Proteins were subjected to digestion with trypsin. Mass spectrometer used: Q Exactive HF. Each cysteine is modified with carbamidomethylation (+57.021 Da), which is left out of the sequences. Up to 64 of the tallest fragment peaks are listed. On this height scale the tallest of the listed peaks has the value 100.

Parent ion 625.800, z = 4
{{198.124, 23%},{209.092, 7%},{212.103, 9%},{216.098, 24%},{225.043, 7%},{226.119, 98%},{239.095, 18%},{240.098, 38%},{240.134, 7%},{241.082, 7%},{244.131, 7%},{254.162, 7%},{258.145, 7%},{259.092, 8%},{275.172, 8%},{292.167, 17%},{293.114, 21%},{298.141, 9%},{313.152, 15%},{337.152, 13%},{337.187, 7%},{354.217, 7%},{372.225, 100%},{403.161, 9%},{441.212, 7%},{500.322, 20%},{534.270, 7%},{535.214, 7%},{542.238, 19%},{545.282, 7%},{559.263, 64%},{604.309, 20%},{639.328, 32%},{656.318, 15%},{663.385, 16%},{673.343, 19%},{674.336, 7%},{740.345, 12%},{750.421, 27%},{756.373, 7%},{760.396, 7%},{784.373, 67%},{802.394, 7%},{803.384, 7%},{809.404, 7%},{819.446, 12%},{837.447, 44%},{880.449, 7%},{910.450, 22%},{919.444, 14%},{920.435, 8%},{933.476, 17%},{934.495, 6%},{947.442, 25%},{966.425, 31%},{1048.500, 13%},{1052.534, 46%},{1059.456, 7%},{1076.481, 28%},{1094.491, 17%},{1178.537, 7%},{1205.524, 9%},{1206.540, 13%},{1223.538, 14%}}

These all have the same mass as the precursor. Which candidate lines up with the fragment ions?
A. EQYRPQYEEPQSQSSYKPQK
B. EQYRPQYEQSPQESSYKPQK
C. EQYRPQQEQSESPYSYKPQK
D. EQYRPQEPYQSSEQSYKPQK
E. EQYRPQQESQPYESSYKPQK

The answer is A. Looking at matched b and y ions, we get 12 for A, 9 for B, 7 for C, 7 for D and 8 for E.

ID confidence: 99%
Annotation:
372.225  y3
226.119  int. PQ
784.373  b6-H2O
559.263  b4-H2O
1052.534  y9
837.447  y7
240.098  b2-H2O
639.328  y11++
1076.481  b8-H2O
750.421  y6
947.442  b7-H2O
216.098  int. QS
198.124  int. PQ-CO
293.114  int. YE
500.322  y4
292.167  int. YK
1094.491  b8
663.385  y5
313.152  int. PQS
656.318  b5-H2O
1223.538  b9
819.446  y7-H2O
1205.524  b9-H2O
403.161  b3-H2O
275.172  y2
259.092  int. EE
441.212  int. PQSQ
241.082  b2-NH3
354.217  y3-H2O
545.282  int. QYRP
802.394  b6
674.336  b5
258.145  y2-NH3
254.162  int. RP